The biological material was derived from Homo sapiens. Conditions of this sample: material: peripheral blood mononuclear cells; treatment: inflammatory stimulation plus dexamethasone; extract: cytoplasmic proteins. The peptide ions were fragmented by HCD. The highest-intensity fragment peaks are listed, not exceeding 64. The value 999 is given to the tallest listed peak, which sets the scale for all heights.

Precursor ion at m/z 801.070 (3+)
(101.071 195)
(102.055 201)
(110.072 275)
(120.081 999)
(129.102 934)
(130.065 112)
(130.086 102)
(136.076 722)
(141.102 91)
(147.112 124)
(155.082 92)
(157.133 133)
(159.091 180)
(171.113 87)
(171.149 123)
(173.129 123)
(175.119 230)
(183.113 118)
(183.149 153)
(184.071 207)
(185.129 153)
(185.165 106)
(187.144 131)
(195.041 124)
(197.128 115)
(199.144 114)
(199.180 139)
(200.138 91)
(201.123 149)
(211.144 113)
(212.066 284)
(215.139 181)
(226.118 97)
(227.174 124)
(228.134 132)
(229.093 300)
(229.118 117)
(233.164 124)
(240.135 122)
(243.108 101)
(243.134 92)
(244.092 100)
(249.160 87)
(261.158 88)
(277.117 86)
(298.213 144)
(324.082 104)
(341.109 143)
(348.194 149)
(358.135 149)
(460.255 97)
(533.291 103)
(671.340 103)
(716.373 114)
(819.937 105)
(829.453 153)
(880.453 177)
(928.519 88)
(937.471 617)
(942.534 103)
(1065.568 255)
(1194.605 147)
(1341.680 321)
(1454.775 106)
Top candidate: NNEEYLALIFEKGGSYLGREV, probability 0.99
Modifications: none
Monoisotopic mass: 2400.1961 Da
Intensity explained: 54%
Backbone bonds with an ion: 10 of 20
Precursor neutral mass: 2400.188 Da
Order not shown by the fragments: E4-L6, A7-L8, G14-L17, G18-V21
Explained peaks: 102.06 (immonium E) | 120.08 (immonium F) | 136.08 (immonium Y) | 157.13 (int. LA-CO) | 171.11 (int. LG) | 185.13 (int. LA) | 199.18 (int. LI-CO) | 212.07 (b2-NH3) | 227.17 (int. LI) | 229.09 (b2) | 229.12 (y2-H2O) | 233.16 (int. IF-CO) | 244.09 (int. NE) | 261.16 (int. IF) | 277.12 (int. FE) | 298.21 (int. LAL) | 341.11 (b3-NH3) | 348.19 (int. YLA) | 358.14 (b3) | 460.26 (y4) | 533.29 (y10^2) | 671.34 (y12^2) | 819.94 (y15^2) | 880.45 (y8) | 937.47 (y9) | 1065.57 (y10) | 1194.61 (y11) | 1341.68 (y12) | 1454.78 (y13)